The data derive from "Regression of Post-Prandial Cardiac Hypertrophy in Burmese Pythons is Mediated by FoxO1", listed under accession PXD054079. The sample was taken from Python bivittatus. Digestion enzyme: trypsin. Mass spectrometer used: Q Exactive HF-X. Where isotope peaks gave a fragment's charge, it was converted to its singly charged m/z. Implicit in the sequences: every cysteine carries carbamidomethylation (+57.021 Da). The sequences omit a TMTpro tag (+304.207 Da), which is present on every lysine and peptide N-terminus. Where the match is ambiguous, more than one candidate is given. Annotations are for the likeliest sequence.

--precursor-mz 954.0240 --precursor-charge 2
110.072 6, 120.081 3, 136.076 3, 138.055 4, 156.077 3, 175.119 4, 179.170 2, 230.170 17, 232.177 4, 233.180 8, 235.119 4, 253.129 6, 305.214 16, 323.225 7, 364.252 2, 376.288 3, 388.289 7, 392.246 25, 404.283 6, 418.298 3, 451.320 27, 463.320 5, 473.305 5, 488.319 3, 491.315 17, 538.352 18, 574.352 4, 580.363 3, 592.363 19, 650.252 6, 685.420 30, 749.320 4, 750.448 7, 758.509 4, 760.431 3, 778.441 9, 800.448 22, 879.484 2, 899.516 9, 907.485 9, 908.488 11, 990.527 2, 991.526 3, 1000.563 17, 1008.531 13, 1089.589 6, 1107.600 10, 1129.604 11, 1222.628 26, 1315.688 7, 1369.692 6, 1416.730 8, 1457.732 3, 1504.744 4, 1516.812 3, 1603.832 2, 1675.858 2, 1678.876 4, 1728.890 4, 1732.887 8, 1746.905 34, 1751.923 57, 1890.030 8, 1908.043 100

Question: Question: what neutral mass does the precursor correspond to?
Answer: Take the m/z, subtract 1.00728, multiply what remains by 2, and you get 1906.033 Da.

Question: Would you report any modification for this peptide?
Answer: None to report.

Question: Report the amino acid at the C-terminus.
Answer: Residue: lysine (K).

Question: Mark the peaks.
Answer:
| m/z | ion |
|---|---|
| 120.081 | immonium F |
| 305.214 | whole tag |
| 364.252 | a1 |
| 392.246 | b1 |
| 451.320 | y1 |
| 463.320 | a2 |
| 473.305 | b2-H2O |
| 491.315 | b2 |
| 538.352 | y2 |
| 574.352 | b3-H2O |
| 592.363 | b3 |
| 685.420 | y3 |
| 750.448 | a4 |
| 760.431 | b4-H2O |
| 778.441 | b4 |
| 800.448 | y4 |
| 879.484 | a5 |
| 899.516 | y5 |
| 907.485 | b5 |
| 990.527 | b6-H2O |
| 991.526 | b6-H2O iso1 |
| 1000.563 | y6 |
| 1008.531 | b6 |
| 1089.589 | b7-H2O |
| 1107.600 | b7 |
| 1129.604 | y7 |
| 1222.628 | b8 |
| 1315.688 | y8 |
| 1369.692 | b9 |
| 1416.730 | y9 |

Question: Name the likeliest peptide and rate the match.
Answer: SVTWETVDFSK
Confidence in the match: 0.99

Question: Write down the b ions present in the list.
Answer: b1, b2, b3, b4, b5, b6, b7, b8 and b9.